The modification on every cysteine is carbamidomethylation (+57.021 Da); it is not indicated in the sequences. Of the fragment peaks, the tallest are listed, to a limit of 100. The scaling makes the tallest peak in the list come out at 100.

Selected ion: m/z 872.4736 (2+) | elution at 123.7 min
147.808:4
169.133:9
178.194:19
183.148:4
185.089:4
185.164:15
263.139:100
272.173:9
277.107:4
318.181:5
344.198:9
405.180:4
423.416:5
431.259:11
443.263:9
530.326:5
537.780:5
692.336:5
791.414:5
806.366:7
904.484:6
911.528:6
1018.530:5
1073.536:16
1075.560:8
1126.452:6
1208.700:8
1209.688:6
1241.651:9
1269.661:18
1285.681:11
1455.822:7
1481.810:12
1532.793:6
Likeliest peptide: VIPSQEHLNGPLPVPF (very likely)
Modified residues: none | Chemical formula: C82H126N20O22 | Calculated monoisotopic mass: 1742.9356 Da | Cleavages seen: 6 of 15 | Source protein: Na(+)/H(+) exchange regulatory cofactor NHE-RF1 (NHERF1, O14745) | Protein positions: 244-259 | Neutral mass: 1742.933 Da | Peptide ends: one end was not made by the enzyme
Assigned peaks: 185.164 (a2); 263.139 (y2); 344.198 (y3-H2O); 692.336 (internal PSQEHL); 791.414 (b7); 904.484 (b8); 1018.530 (b9); 1075.560 (b10); 1285.681 (b12); 1481.810 (b14)

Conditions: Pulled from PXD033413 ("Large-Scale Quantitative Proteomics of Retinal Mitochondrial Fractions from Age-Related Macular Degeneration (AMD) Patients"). Sample species: Homo sapiens. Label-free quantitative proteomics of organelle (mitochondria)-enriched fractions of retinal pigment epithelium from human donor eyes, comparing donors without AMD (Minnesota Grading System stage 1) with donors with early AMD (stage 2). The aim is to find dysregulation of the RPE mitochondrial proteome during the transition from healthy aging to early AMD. Sample conditions: material: retinal pigment epithelium, organelle-enriched fraction; clinical group: no AMD (Minnesota Grading System stage 1). Digestion of the proteins employed trypsin. Mass spectrometer: Orbitrap Fusion Lumos.